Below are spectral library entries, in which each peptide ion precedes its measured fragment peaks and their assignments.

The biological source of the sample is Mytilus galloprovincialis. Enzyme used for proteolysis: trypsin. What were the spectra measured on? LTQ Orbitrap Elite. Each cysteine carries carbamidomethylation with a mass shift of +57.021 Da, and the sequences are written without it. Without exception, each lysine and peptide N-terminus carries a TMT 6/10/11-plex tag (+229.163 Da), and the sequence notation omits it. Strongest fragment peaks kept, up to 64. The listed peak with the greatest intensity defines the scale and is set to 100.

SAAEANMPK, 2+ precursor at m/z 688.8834
1. productMz = 110.071 | intensity = 3
2. productMz = 173.150 | intensity = 5
3. productMz = 175.156 | intensity = 2
4. productMz = 186.153 | intensity = 6
5. productMz = 188.159 | intensity = 10
6. productMz = 201.087 | intensity = 3
7. productMz = 218.150 | intensity = 2
8. productMz = 221.160 | intensity = 2
9. productMz = 229.166 | intensity = 4
10. productMz = 230.170 | intensity = 91 | annotation = cleaved tag
11. productMz = 248.180 | intensity = 3
12. productMz = 251.247 | intensity = 62
13. productMz = 253.254 | intensity = 84
14. productMz = 255.248 | intensity = 78
15. productMz = 255.261 | intensity = 70
16. productMz = 257.255 | intensity = 97
17. productMz = 259.261 | intensity = 98
18. productMz = 259.274 | intensity = 81
19. productMz = 261.268 | intensity = 100
20. productMz = 272.124 | intensity = 4 | annotation = int(AAE)
21. productMz = 287.192 | intensity = 2
22. productMz = 289.207 | intensity = 10 | annotation = a1
23. productMz = 301.207 | intensity = 2
24. productMz = 315.202 | intensity = 7
25. productMz = 316.198 | intensity = 3
26. productMz = 317.202 | intensity = 25 | annotation = b1
27. productMz = 319.209 | intensity = 3
28. productMz = 330.270 | intensity = 3
29. productMz = 351.311 | intensity = 7
30. productMz = 359.211 | intensity = 2
31. productMz = 360.244 | intensity = 9 | annotation = a2
32. productMz = 376.275 | intensity = 19 | annotation = y1
33. productMz = 386.167 | intensity = 2 | annotation = int(AEAN)
34. productMz = 388.239 | intensity = 21 | annotation = b2
35. productMz = 431.282 | intensity = 6 | annotation = a3
36. productMz = 458.277 | intensity = 2
37. productMz = 459.276 | intensity = 18 | annotation = b3
38. productMz = 472.323 | intensity = 2
39. productMz = 473.328 | intensity = 65 | annotation = y2
40. productMz = 560.323 | intensity = 9 | annotation = a4
41. productMz = 588.319 | intensity = 36 | annotation = b4
42. productMz = 604.368 | intensity = 12 | annotation = y3
43. productMz = 614.352 | intensity = 2
44. productMz = 631.357 | intensity = 3 | annotation = a5
45. productMz = 659.355 | intensity = 28 | annotation = b5
46. productMz = 718.411 | intensity = 7 | annotation = y4
47. productMz = 728.380 | intensity = 2
48. productMz = 745.404 | intensity = 12 | annotation = a6
49. productMz = 755.390 | intensity = 2 | annotation = b6-H2O
50. productMz = 773.399 | intensity = 55 | annotation = b6
51. productMz = 789.448 | intensity = 9 | annotation = y5
52. productMz = 799.412 | intensity = 2
53. productMz = 876.447 | intensity = 6 | annotation = a7
54. productMz = 904.438 | intensity = 17 | annotation = b7
55. productMz = 918.480 | intensity = 3
56. productMz = 1147.586 | intensity = 3
57. productMz = 1202.586 | intensity = 3
58. productMz = 1218.613 | intensity = 5
59. productMz = 1219.635 | intensity = 8
60. productMz = 1221.642 | intensity = 6
61. productMz = 1222.630 | intensity = 5
62. productMz = 1243.941 | intensity = 3
63. productMz = 1302.104 | intensity = 2
64. productMz = 1376.758 | intensity = 18 | annotation = prec
Assignment confidence: 0.99

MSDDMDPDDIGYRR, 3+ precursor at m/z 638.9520
1. productMz = 104.052 | intensity = 16 | annotation = immonium M
2. productMz = 112.086 | intensity = 10 | annotation = immonium R-NH3
3. productMz = 120.080 | intensity = 15
4. productMz = 136.075 | intensity = 9 | annotation = immonium Y
5. productMz = 158.092 | intensity = 5 | annotation = y1-NH3
6. productMz = 175.118 | intensity = 49 | annotation = y1
7. productMz = 176.159 | intensity = 7
8. productMz = 185.091 | intensity = 10
9. productMz = 188.159 | intensity = 7
10. productMz = 193.097 | intensity = 6
11. productMz = 201.122 | intensity = 14
12. productMz = 203.066 | intensity = 7
13. productMz = 203.101 | intensity = 9
14. productMz = 213.086 | intensity = 15
15. productMz = 230.169 | intensity = 78 | annotation = cleaved tag
16. productMz = 251.246 | intensity = 57
17. productMz = 253.240 | intensity = 49
18. productMz = 253.253 | intensity = 81
19. productMz = 255.247 | intensity = 56
20. productMz = 255.260 | intensity = 47
21. productMz = 256.128 | intensity = 5
22. productMz = 257.253 | intensity = 66
23. productMz = 259.260 | intensity = 61
24. productMz = 259.273 | intensity = 42
25. productMz = 261.179 | intensity = 5
26. productMz = 261.267 | intensity = 54
27. productMz = 297.165 | intensity = 7
28. productMz = 318.092 | intensity = 9 | annotation = int(SDD)
29. productMz = 328.112 | intensity = 41 | annotation = int(DPD)
30. productMz = 329.237 | intensity = 7
31. productMz = 331.218 | intensity = 5 | annotation = y2
32. productMz = 333.215 | intensity = 14 | annotation = a1
33. productMz = 361.210 | intensity = 16 | annotation = b1
34. productMz = 376.273 | intensity = 23
35. productMz = 390.210 | intensity = 7 | annotation = y6++
36. productMz = 395.202 | intensity = 5
37. productMz = 466.296 | intensity = 10
38. productMz = 477.260 | intensity = 6
39. productMz = 505.315 | intensity = 21
40. productMz = 508.285 | intensity = 14
41. productMz = 534.276 | intensity = 45 | annotation = y4-NH3
42. productMz = 551.303 | intensity = 10 | annotation = y4
43. productMz = 563.267 | intensity = 44 | annotation = b3
44. productMz = 579.373 | intensity = 7
45. productMz = 606.308 | intensity = 12
46. productMz = 622.362 | intensity = 5
47. productMz = 623.311 | intensity = 5
48. productMz = 647.361 | intensity = 18 | annotation = y5-NH3
49. productMz = 652.383 | intensity = 8
50. productMz = 664.385 | intensity = 44 | annotation = y5
51. productMz = 677.297 | intensity = 6
52. productMz = 678.293 | intensity = 100 | annotation = b4
53. productMz = 738.332 | intensity = 5
54. productMz = 762.385 | intensity = 11 | annotation = y6-NH3
55. productMz = 779.409 | intensity = 8 | annotation = y6
56. productMz = 809.333 | intensity = 8 | annotation = b5
57. productMz = 835.394 | intensity = 21
58. productMz = 877.412 | intensity = 23 | annotation = y7-NH3
59. productMz = 924.359 | intensity = 47 | annotation = b6
60. productMz = 974.463 | intensity = 21 | annotation = y8-NH3
61. productMz = 991.487 | intensity = 28 | annotation = y8
62. productMz = 1285.361 | intensity = 6
63. productMz = 1760.995 | intensity = 5
64. productMz = 1845.544 | intensity = 6
Assignment confidence: 0.99